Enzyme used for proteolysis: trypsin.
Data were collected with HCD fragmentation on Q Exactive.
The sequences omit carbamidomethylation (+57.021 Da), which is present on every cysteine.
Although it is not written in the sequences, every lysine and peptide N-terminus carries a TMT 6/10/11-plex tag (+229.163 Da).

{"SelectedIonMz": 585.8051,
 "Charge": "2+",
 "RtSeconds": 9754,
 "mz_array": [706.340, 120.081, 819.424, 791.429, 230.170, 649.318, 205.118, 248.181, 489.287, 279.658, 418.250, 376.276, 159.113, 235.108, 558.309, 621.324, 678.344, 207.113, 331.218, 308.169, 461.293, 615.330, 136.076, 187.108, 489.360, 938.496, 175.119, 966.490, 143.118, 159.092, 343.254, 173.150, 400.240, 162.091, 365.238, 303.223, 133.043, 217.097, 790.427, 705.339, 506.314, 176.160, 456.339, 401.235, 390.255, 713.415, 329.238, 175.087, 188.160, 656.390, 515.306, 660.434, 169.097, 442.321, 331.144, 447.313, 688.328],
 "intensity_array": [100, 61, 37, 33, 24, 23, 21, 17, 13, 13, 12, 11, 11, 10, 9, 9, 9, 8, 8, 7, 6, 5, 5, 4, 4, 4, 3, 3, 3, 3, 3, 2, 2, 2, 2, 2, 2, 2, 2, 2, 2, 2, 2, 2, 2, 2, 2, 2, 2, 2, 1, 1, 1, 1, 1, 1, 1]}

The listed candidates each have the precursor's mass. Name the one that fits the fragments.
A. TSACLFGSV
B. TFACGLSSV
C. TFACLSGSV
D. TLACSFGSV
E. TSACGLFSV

Option E. b and y ions matched in the spectrum: 6 for A, 3 for B, 3 for C, 3 for D and 8 for E.

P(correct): 99%
Assigned peaks: b5+ (706.340); imm F (120.081); b6+ (819.424); a6+ (791.429); tag ion (230.170); b4+ (649.318); y2+ (205.118); b3+ (489.287); b2+ (418.250); internal-FS (235.108); a4+ (621.324); a5+ (678.344); internal-FS-CO (207.113); b1+ (331.218); a3+ (461.293); y2-H2O+ (187.108); a7+ (938.496); b7+ (966.490); b2-H2O+ (400.240); a1+ (303.223); imm C(cam) (133.043); internal-FS-H2O (217.097); a2+ (390.255); internal-CGL (331.144); b5-H2O+ (688.328)